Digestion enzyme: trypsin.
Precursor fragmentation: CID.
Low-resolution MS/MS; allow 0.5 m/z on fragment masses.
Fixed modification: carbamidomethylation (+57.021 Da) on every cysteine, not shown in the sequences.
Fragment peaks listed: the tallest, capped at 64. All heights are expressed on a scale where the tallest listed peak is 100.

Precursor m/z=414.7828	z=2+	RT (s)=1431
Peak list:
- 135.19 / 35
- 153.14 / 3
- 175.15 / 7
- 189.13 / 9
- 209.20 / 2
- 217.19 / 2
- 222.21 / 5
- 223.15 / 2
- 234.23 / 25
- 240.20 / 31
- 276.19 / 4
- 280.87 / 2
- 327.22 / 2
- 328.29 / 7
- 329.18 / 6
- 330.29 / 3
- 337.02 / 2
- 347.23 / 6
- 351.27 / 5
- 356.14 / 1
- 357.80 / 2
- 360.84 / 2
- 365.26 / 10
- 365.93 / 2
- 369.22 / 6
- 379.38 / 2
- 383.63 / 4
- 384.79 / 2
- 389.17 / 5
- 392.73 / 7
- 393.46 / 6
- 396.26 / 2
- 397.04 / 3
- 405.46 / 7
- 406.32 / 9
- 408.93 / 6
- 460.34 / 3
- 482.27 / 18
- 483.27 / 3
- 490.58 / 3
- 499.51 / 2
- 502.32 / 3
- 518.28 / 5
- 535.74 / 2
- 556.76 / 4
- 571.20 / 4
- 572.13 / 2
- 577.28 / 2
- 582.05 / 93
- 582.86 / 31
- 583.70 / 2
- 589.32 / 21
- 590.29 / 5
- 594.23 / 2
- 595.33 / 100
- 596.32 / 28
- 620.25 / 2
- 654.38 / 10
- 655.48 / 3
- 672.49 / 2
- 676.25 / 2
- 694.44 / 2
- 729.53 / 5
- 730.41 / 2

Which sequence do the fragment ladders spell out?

Charge 2+ and m/z 414.7828 put the neutral mass of the precursor at 827.551 Da.

y ladder (C-terminus first), start = water + proton (19.018):
y ion 153.14: +134.12 = an unresolved gap
y ion 240.20: +87.06 = S
y ion 369.22: +129.02 = E
y ion 482.27: +113.05 = L/I
y ion 595.33: +113.06 = L/I
y ion 729.53: +134.20 = an unresolved gap
Step from the final y ion to the whole peptide (MH+): 99.03 = V

b fragments, read from the N-terminus, starting with one proton (1.007):
b ion 234.23: +233.22 = an unresolved gap
b ion 347.23: +113.00 = L/I
b ion 460.34: +113.11 = L/I
b ion 589.32: +128.98 = E
Last b -> MH+ - H2O (whole peptide): 221.23 = an unresolved gap

Partial sequence: V[gap 134.20]LLES[gap 134.12]. Read L as L or I.

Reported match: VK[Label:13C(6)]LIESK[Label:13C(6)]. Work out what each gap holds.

134.20 = K[Label:13C(6)] (calculated 134.115)
134.12 = K[Label:13C(6)] (calculated 134.115)
The peptide's calculated mass is 827.552 Da.

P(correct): 99%
Peaks accounted for:
ion	m/z
y1-H2O	135.19
y1	153.14
b2-NH3	217.19
b2	234.23
y2	240.20
b3	347.23
y3-H2O	351.27
y6²⁺	365.26
y3	369.22
b4	460.34
y4	482.27
y4 13C	483.27
y5-H2O	577.28
b5	589.32
b5 13C	590.29
y5	595.33
y5 13C	596.32
y6	729.53
y6 13C	730.41